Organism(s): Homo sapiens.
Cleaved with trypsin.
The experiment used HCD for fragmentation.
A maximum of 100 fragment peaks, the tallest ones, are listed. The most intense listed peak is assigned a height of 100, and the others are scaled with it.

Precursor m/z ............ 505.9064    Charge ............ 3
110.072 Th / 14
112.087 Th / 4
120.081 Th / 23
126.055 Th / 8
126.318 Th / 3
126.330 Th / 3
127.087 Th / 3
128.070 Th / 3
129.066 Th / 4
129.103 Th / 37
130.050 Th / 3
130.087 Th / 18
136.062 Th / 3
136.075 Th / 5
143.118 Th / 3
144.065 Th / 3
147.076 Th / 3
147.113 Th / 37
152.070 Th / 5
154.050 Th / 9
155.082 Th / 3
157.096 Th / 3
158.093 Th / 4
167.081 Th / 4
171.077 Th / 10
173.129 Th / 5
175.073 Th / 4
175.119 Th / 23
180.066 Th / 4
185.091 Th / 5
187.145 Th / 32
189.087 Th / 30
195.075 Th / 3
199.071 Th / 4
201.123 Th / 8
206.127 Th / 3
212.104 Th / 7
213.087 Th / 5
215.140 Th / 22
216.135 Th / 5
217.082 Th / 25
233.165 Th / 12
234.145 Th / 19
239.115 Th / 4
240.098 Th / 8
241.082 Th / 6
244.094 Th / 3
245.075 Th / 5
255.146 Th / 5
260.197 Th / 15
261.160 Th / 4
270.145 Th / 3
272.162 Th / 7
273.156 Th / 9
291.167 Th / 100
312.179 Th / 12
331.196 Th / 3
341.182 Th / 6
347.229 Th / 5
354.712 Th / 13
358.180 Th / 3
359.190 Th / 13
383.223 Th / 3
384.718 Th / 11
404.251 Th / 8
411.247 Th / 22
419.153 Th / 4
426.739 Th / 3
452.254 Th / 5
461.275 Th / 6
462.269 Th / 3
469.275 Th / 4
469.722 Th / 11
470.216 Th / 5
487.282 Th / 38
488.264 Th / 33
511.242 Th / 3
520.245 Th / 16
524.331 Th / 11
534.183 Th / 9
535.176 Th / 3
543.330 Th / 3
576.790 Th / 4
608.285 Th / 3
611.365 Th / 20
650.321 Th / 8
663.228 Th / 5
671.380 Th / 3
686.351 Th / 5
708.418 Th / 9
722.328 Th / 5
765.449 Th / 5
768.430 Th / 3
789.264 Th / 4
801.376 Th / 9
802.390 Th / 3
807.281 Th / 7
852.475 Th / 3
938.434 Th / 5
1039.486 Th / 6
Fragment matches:
mz,ion
129.103,y1-18
147.113,y1
189.087,a2
217.082,b2
120.081,imm(F)
130.087,y1-17
520.245,y9^2
260.197,y2
110.072,imm(H)
469.722,y8^2
801.376,y7
650.321,y11^2
1039.486,y9
938.434,y8
686.351,y6
347.229,y3
576.790,y10^2
199.071,b2-18
511.242,y9-18^2
ID: SEFITHDSHDSIK (prob. 99%)
Chemical formula: C65H98N18O24; Calculated mass: 1514.7001 Da; Error: -1.8 ppm; Bonds covered: 9 of 12; Organism: Homo sapiens